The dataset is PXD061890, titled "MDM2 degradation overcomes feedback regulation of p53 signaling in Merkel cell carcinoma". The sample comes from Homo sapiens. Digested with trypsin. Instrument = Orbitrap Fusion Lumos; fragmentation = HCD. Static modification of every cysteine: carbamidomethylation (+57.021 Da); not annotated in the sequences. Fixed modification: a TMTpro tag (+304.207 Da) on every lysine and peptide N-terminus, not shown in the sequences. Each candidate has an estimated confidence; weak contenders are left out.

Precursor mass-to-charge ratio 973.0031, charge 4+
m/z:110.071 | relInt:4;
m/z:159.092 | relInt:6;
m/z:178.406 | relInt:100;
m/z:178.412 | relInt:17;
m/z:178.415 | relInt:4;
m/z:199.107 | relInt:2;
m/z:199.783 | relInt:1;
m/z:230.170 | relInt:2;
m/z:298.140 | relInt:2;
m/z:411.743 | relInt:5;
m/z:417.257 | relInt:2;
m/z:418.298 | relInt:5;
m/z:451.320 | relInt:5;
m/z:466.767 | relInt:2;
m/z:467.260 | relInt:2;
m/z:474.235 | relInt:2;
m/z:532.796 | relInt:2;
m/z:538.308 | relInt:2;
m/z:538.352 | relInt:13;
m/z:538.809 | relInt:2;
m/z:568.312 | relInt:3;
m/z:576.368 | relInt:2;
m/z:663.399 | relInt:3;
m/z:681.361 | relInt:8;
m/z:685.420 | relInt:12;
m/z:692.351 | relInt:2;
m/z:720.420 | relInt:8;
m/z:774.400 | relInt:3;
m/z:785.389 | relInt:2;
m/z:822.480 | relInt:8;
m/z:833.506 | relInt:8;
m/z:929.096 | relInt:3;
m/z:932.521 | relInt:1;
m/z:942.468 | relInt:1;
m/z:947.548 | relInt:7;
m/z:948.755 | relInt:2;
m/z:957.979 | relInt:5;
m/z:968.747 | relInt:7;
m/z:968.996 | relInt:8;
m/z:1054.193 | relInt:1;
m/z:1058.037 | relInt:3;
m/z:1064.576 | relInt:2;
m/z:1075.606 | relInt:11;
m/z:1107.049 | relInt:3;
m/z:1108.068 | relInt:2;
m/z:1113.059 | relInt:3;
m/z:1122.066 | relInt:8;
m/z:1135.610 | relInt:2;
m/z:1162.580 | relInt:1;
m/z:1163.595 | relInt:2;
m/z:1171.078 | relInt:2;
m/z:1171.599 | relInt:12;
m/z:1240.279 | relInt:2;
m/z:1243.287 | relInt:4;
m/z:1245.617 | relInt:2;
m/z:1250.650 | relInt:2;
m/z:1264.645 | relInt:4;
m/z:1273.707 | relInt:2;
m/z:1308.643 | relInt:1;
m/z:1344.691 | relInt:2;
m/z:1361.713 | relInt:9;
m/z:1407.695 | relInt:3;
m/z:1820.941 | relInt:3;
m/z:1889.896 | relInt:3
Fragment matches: y1 +K 451.320 | y2 +S 538.352 | y3 +F 685.420 | y4 +H 822.480 | y4²⁺ 411.743 | y6 +NQ 1064.576 | y6²⁺ 532.796 | y7 +A 1135.610 | y7²⁺ 568.312 | y9 +PE 1361.713 | y9²⁺ 681.361 | y10²⁺ +W 774.400 | y16²⁺ 1107.049 | y17²⁺ +Q 1171.078 | y19²⁺ +FQ 1308.643 | y21²⁺ +PT 1407.695 | b1 +L 418.298 | b3 +GT 576.368 | b4 +S 663.399 | b5 +G 720.420 | b6 +L 833.506 | b7 +N 947.548 | b8 +Q 1075.606 | b10 +PT 1273.707 | y5-H2O 932.521 | y5-H2O²⁺ 466.767 | y5-NH3²⁺ 467.260 | y9-NH3 1344.691 | precursor-NH3⁴⁺ 968.747 | int(PT) 199.107 | int(PEA) 298.140 | int(QPTF) 474.235 | imm H 110.071 | imm W 159.092 | precursor-NH3⁴⁺ 13C 968.996
Likeliest peptide: LGTSGLNQPTFQQTDLSQVWPEANQHFSK plus a sodium ion in place of a proton (+21.982 Da), site not determined (confidence 0.90)
Taxon: Homo sapiens